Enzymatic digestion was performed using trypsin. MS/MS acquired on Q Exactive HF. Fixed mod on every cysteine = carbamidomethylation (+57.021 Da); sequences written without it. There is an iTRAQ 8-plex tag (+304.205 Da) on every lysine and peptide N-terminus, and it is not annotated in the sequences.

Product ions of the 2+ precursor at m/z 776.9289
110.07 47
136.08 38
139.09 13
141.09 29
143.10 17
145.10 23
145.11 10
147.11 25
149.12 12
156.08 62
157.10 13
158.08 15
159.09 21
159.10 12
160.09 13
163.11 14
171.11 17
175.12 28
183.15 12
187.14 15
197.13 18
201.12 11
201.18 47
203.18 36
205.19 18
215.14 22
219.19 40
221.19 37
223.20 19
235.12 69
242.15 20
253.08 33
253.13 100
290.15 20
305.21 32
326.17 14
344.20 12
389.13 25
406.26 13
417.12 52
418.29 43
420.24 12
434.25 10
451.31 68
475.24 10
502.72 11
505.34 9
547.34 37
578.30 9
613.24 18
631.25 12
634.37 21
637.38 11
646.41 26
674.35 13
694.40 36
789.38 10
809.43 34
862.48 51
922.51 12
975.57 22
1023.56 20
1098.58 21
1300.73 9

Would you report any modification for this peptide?
No, none to report.

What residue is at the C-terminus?
H (histidine).

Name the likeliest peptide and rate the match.
TVELDLPLDPH
Match probability: 0.99

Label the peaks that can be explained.
110.07 imm. H
156.08 y1
235.12 y2-H2O
253.13 y2
326.17 int(DLP)
406.26 b1
578.30 y5
634.37 b3
862.48 b5
975.57 b6
1300.73 b9

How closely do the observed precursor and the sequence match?
Error in ppm: -1.2 (calculated m/z 776.9298).

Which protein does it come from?
Vascular endothelial growth factor 2 (VEGF2, A0A0S1LII1), residues 149 to 159.

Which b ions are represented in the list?
b1, b3, b5, b6 and b9.